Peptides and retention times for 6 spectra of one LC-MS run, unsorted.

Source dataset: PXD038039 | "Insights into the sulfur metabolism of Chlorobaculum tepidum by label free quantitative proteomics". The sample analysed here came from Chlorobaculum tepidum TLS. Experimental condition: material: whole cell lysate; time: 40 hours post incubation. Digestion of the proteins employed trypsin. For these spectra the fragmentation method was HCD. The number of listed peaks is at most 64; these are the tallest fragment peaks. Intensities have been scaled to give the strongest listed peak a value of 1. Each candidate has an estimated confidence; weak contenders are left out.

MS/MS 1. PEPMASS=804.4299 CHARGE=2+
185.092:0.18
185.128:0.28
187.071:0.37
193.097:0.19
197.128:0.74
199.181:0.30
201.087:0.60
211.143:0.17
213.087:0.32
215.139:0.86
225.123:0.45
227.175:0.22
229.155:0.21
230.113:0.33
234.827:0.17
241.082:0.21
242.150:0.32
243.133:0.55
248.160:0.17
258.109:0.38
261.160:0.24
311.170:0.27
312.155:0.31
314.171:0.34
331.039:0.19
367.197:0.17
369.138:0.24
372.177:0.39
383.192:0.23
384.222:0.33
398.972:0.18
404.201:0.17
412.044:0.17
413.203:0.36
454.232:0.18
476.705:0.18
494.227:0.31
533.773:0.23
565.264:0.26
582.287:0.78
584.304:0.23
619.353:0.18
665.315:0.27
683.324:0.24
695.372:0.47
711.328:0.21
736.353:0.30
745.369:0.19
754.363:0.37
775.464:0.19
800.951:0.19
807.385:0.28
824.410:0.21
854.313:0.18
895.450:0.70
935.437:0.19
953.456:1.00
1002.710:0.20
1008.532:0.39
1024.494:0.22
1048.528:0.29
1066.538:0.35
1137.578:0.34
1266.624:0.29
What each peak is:
229.16  y2
243.13  b2
372.18  b3
683.32  b6
754.36  b7
953.46  b9
1066.54  b10
1137.58  b11
1266.62  b12
211.14  y2-H2O
225.12  b2-H2O
665.32  b6-H2O
736.35  b7-H2O
807.39  b8-H2O
935.44  b9-H2O
1048.53  b10-H2O
215.14  a2
242.15  int VAA
312.16  int PDV
314.17  int IAE
383.19  int PDVA
384.22  int AAQI
454.23  int PDVAA
582.29  int PDVAAQ
What it could be:
1. EIEPDVAAQIAELLP (prob. 99%)
Elution time: 187.6 minutes

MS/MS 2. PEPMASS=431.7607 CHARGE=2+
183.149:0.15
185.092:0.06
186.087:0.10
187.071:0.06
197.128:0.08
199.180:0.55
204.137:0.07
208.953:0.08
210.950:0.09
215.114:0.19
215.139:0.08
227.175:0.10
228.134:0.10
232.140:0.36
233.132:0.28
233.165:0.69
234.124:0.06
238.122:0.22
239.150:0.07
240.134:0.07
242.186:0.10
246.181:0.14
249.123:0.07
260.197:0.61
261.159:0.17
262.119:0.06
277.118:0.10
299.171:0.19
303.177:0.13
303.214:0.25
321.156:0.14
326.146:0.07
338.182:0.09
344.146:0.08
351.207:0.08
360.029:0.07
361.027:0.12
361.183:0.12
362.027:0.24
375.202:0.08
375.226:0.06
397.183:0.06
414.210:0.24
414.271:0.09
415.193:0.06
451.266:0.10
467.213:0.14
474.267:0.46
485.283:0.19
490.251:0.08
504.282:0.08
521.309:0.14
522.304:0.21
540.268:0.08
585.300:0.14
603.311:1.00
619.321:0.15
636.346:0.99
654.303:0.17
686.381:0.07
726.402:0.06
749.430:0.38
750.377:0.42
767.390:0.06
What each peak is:
338.18  y2
451.27  y3
522.30  y4
636.35  y5
749.43  y6
227.18  b2
321.16  y2-NH3
619.32  y5-NH3
199.18  a2
299.17  int LNA
What it could be:
1. ILNALYR (prob. 99%)
Probable second peptide in the scan: LFEIEGR [z=2] - y2 232.14, b2 261.16, y3 361.18, y4 474.27, y5 603.31, y6 750.38
Elution time: 89.3 minutes

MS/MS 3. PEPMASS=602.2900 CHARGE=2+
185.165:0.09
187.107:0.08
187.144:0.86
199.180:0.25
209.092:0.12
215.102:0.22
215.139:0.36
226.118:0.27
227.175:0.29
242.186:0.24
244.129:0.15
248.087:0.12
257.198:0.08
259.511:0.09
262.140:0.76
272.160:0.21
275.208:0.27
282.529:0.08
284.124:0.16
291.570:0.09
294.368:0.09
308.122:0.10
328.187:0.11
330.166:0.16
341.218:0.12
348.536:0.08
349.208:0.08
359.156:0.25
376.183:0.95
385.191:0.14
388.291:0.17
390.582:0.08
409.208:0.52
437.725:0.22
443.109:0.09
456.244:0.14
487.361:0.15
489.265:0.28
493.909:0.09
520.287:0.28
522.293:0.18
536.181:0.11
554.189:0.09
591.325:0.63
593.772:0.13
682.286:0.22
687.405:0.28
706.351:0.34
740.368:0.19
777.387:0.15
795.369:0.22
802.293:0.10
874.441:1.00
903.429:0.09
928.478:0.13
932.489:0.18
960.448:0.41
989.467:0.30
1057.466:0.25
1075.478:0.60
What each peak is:
262.14  y2
409.21  y3
522.29  y4
740.37  y6
903.43  y7
960.45  y8
1075.48  y9
244.13  b2
682.29  b6
795.37  b7
1057.47  b9
226.12  b2-H2O
284.12  b3-NH3
593.77  prec-NH3 2+
308.12  int GYS
What it could be:
1. KDGYSMIFDK (prob. 99%)
Probable second peptide in the scan: TLDPADAPTFR [z=2] - b2 215.14, b3 330.17, y4 520.29, y5 591.33, y6 706.35, y7 777.39, y8 874.44, y9 989.47
Elution time: 92.2 minutes

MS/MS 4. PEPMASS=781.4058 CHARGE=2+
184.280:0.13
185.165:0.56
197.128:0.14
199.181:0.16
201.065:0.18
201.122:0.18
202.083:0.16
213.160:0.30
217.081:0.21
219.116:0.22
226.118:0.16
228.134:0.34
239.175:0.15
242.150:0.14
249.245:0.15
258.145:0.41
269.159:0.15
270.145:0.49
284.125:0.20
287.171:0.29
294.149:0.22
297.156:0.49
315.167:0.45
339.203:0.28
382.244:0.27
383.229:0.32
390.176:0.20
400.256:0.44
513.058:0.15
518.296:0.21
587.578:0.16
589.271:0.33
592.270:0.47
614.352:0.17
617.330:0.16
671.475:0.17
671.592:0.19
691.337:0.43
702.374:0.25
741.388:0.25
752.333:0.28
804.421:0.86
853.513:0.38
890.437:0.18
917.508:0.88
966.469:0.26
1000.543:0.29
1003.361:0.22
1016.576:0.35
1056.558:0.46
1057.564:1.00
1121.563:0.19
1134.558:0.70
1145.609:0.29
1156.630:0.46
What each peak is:
592.27  y5
691.34  y6
804.42  y7
917.51  y8
1016.58  y9
1145.61  y10
201.12  b2
270.15  b3-H2O
What it could be:
1. SLSEEVLLVTSNDR (prob. 99%)
Elution time: 127.9 minutes

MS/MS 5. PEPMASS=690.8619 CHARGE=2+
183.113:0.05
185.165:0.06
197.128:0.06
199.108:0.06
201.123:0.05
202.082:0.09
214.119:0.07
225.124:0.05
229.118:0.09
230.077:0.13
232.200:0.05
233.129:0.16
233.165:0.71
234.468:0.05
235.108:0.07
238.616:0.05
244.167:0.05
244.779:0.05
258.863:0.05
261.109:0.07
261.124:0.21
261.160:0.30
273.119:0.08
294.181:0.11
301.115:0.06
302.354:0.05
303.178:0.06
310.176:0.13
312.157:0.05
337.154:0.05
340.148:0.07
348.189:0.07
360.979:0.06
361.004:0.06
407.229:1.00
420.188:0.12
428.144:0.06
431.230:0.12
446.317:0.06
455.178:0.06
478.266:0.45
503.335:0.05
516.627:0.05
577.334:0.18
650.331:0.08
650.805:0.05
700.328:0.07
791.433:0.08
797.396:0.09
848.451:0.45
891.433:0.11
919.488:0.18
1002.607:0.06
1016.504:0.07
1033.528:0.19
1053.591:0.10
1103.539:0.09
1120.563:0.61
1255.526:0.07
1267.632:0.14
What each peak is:
310.18  y2
407.23  y3
478.27  y4
577.33  y5
791.43  y7
848.45  y8
919.49  y9
1033.53  y10
1120.56  y11
1267.63  y12
261.16  b2
348.19  b3
1016.50  y10-NH3
1103.54  y11-NH3
233.17  a2
202.08  int SN
233.13  int PY-CO
235.11  int FS
261.12  int PY
273.12  int SNA
420.19  int FSNA
431.23  int VAPY
What it could be:
1. IFSNAGVDVAPYK (prob. 99%)
Elution time: 99.8 minutes

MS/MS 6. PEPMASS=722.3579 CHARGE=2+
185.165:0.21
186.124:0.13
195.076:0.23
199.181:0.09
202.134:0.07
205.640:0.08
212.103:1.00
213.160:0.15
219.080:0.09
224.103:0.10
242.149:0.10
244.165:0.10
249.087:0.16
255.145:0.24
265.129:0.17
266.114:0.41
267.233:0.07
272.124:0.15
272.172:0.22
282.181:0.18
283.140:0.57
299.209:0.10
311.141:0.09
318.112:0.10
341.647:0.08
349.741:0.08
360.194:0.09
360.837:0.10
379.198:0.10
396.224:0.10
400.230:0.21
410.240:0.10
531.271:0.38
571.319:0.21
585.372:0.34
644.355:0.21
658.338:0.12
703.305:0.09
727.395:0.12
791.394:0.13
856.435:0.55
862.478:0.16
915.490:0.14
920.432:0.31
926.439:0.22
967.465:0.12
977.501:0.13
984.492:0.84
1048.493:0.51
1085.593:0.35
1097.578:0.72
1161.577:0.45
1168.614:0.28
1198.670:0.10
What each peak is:
272.17  y2
400.23  y4
531.27  y5
644.36  y6
791.39  y7
920.43  y8
1048.49  y9
1161.58  y10
212.10  b2
283.14  b3
396.22  b4
727.40  y7-CH4SO
856.44  y8-CH4SO
984.49  y9-CH4SO
1097.58  y10-CH4SO
1168.61  y11-CH4SO
195.08  b2-NH3
265.13  b3-H2O
266.11  b3-NH3
379.20  b4-NH3
255.15  a3
242.15  int LQ
282.18  int PAL
410.24  int PALQ
What it could be:
1. NPALQEM[Oxidation]IMGAPR (prob. 99%)
Elution time: 94.0 minutes